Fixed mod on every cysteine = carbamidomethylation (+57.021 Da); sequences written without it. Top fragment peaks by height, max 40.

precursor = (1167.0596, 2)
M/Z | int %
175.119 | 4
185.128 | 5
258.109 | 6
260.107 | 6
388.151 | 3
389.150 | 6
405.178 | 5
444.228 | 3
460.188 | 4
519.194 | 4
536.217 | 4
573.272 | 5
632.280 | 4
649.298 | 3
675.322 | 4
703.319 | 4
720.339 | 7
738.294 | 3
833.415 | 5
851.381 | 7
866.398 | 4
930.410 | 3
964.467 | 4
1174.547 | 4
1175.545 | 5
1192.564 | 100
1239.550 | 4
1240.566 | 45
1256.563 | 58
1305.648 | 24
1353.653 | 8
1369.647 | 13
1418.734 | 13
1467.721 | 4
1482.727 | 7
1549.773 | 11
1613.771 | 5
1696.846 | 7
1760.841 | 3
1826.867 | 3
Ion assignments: 175.119 y1, 930.410 y8, 1256.563 y12, 1369.647 y13, 1482.727 y14, 1613.771 y15, 1760.841 y16, 185.128 b2, 444.228 b4, 573.272 b5, 720.339 b6, 851.381 b7, 964.467 b8, 866.398 y8-CH4SO, 1192.564 y12-CH4SO, 1305.648 y13-CH4SO, 1418.734 y14-CH4SO, 1549.773 y15-CH4SO, 1696.846 y16-CH4SO, 703.319 b6-NH3, 389.150 int. MQE, 405.178 int. QEF, 460.188 int. AMQE, 536.217 int. MQEF
Ranked matches:
  LAMQEFMLLPTGASSFSEAM(ox)R (highly likely, 90%)
Modifications: oxidation on M20; Molecular formula: C101H161N25O32S3; Monoisotopic mass: 2332.0902 Da; Intensity explained: 73%; Bond coverage: 9 of 20; Order not fixed by the main ion series: L1-A2, M3-Q4, P10-A13, S14-M20

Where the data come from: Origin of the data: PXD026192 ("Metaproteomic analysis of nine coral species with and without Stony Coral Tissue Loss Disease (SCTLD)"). Experimental condition: organism: Diploria labyrinthiformis; material: coral nubbin (tissue with skeleton). Digestion was done with trypsin. The instrument used was Orbitrap Fusion Lumos.